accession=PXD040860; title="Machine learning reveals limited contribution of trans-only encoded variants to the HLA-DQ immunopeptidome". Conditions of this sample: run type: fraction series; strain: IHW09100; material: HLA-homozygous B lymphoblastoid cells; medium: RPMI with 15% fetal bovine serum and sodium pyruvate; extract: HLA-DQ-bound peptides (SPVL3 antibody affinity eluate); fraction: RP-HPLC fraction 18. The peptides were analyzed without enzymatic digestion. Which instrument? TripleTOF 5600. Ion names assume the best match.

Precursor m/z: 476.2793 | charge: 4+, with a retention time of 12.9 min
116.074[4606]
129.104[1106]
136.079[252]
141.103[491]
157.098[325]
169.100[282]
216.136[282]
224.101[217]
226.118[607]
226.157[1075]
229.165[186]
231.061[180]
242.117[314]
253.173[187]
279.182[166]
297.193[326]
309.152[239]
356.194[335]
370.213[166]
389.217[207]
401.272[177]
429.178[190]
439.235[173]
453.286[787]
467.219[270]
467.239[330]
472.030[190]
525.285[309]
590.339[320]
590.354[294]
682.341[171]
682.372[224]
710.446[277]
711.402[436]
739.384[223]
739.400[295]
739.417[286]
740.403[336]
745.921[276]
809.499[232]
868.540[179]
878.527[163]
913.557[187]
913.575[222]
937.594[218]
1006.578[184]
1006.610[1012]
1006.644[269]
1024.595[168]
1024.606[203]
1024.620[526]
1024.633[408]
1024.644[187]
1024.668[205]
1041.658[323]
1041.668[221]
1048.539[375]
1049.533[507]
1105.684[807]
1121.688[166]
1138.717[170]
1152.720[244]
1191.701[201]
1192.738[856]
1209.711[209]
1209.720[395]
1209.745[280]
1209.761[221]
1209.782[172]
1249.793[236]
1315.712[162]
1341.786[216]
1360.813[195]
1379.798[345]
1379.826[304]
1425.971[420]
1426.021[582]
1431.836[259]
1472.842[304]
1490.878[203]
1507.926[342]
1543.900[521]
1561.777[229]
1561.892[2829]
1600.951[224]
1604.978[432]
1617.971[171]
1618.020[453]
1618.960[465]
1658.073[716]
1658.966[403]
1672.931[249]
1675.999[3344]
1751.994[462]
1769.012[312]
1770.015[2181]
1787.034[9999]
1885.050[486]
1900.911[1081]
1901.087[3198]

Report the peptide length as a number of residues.
Residues: 19.

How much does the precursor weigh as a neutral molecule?
A neutral mass of 1901.088 Da follows from (m/z − 1.00728) × 4.

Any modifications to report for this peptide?
None.

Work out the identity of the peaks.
{"b2": 169.100, "b3": 297.193, "b5": 453.286, "b10": 1006.610, "b11": 1105.684, "b12": 1192.738, "b16": 1561.892, "b17": 1658.966, "b18": 1787.034, "y2-H2O": 226.118, "y5-H2O": 467.219, "b3-H2O": 279.182, "b16-H2O": 1543.900, "b18-H2O": 1769.012, "b18-NH3": 1770.015, "a2": 141.103, "precursor-NH3(4+)": 472.030}

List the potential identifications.
#1 APKGVNVRIAVSKPSGPQP (prob. 98%)

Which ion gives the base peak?
m/z 1787.034: b18, the first 18 residues (APKGVNVRIAVSKPSGPQ), charge 1+.